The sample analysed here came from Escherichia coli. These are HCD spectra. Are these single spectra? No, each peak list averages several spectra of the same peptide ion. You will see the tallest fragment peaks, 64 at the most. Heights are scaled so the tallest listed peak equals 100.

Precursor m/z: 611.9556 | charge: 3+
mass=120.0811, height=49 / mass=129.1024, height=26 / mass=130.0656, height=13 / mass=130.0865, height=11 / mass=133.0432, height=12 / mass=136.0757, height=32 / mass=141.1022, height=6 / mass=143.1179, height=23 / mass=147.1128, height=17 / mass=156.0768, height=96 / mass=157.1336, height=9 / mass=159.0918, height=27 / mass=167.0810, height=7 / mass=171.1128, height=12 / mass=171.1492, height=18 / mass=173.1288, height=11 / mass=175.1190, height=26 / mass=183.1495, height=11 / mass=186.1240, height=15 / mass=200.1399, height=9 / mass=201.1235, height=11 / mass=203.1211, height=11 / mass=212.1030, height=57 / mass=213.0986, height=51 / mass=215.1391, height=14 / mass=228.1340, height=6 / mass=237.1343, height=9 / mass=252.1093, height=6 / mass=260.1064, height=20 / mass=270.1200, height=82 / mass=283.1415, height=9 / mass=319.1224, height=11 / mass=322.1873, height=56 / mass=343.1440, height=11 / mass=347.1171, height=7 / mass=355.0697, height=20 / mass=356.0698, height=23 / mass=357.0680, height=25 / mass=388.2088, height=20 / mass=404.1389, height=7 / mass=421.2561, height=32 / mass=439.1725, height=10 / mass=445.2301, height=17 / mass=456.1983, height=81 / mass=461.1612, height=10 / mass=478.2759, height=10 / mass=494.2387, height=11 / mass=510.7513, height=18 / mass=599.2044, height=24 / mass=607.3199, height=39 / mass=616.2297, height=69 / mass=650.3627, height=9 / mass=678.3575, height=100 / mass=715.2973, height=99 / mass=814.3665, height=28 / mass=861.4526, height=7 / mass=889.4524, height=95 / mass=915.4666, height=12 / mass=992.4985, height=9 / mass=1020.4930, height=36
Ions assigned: {"y1": 156.08, "y2": 213.10, "y3": 270.12, "y4": 456.20, "y5": 616.23, "y6": 715.30, "y7": 814.37, "b3": 322.19, "b4": 421.26, "b5": 478.28, "b6": 607.32, "b7": 678.36, "b8^2": 388.21, "b9": 889.45, "b9^2": 445.23, "b10": 1020.49, "b10^2": 510.75, "y3-H2O": 252.11, "a2": 157.13, "a7": 650.36, "a9": 861.45, "a10": 992.50, "internal PN": 212.10, "internal HV": 237.13, "internal VC[Carbamidomethyl]": 260.11, "internal APN": 283.14, "internal C[Carbamidomethyl]W-CO": 319.12, "internal PNM": 343.14, "internal C[Carbamidomethyl]W": 347.12, "internal C[Carbamidomethyl]WG": 404.14, "internal C[Carbamidomethyl]WGG": 461.16, "imm. C(cam)": 133.04, "imm. W": 159.09}
Proposed peptides:
#1 ALHVGEAPNMVVC[Carbamidomethyl]WGGH (prob. 99%)
Modifications: carbamidomethylation on C13; Theoretical neutral mass: 1832.8450 Da; Backbone bonds with an ion: 14 of 16